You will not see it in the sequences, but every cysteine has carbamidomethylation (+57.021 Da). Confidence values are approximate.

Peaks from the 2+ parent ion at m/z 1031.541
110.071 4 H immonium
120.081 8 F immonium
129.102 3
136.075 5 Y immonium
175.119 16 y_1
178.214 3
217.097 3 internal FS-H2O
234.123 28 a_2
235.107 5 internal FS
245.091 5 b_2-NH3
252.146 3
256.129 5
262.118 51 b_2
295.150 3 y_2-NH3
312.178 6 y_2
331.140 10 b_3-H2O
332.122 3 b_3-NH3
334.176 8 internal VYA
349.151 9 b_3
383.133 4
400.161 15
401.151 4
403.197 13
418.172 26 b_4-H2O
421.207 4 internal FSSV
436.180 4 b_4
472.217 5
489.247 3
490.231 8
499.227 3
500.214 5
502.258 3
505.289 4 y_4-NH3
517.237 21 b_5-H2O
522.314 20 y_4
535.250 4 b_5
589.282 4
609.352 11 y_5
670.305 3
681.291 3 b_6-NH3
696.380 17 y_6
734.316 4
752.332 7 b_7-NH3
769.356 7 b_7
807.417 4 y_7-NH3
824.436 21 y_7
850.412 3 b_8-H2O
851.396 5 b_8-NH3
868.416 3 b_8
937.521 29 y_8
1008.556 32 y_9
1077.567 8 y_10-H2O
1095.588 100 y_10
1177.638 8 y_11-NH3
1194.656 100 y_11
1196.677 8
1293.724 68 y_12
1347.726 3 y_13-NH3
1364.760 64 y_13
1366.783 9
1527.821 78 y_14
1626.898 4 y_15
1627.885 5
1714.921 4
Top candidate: NFSSVYAVVSALQSSPIHR, very strong, 99%
Modifications: none | Cleavages seen: 16 of 18 | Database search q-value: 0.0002 | Observed mass: 2061.067 Da

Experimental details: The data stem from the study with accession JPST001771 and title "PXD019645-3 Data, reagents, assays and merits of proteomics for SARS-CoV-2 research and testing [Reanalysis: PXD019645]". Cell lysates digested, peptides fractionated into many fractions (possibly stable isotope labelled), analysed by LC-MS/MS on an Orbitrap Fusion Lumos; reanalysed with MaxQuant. Proteolysis: trypsin. MS used: Orbitrap Fusion Lumos.